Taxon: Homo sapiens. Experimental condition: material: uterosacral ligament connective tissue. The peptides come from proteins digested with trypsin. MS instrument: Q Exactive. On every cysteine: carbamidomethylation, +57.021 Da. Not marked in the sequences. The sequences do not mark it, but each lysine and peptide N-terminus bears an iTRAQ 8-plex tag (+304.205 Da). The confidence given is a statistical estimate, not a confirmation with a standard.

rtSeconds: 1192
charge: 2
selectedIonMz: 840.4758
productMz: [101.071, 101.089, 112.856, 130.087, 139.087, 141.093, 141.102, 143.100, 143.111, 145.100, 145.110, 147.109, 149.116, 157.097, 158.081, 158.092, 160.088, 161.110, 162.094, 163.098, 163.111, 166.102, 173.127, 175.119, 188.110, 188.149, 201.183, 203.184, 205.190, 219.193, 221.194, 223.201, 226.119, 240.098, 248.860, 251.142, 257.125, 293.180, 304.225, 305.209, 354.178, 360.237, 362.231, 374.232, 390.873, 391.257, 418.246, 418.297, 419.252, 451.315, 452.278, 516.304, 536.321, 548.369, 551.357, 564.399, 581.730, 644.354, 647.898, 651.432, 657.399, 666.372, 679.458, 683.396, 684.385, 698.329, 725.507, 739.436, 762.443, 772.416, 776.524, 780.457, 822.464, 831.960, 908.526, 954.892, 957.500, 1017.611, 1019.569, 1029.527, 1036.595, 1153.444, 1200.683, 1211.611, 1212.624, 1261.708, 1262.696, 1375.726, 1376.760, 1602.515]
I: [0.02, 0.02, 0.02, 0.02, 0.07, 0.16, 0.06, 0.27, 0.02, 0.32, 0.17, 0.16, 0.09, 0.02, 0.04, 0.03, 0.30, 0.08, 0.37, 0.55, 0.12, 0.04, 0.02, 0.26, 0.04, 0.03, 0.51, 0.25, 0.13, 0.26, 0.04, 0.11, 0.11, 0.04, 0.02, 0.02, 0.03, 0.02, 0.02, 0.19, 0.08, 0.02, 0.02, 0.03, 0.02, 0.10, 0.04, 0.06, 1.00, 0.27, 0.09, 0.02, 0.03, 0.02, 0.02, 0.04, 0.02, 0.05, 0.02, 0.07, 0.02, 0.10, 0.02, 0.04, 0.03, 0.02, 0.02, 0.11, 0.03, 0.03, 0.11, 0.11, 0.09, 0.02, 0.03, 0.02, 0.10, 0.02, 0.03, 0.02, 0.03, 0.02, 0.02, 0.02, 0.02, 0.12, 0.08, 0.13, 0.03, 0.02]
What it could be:
- NPQQQESLK: 99%
Monoisotopic mass: 1678.9464 Da
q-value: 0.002
Protein match: BAG family molecular chaperone regulator 2 (BAG2, O95816)
Residues the ladder does not order: none
Interpreted peaks:
- 101.071: Q immonium
- 305.209: cleaved tag
- 354.178: PQQ internal
- 391.257: a1
- 419.252: b1
- 451.315: y1
- 516.304: b2
- 564.399: y2
- 644.354: b3
- 651.432: y3
- 772.416: b4
- 780.457: y4
- 831.960: prec-NH3^2+
- 908.526: y5
- 1019.569: y6-NH3
- 1029.527: b6
- 1036.595: y6
- 1211.611: b8-H2O
- 1212.624: b8-NH3
- 1261.708: y8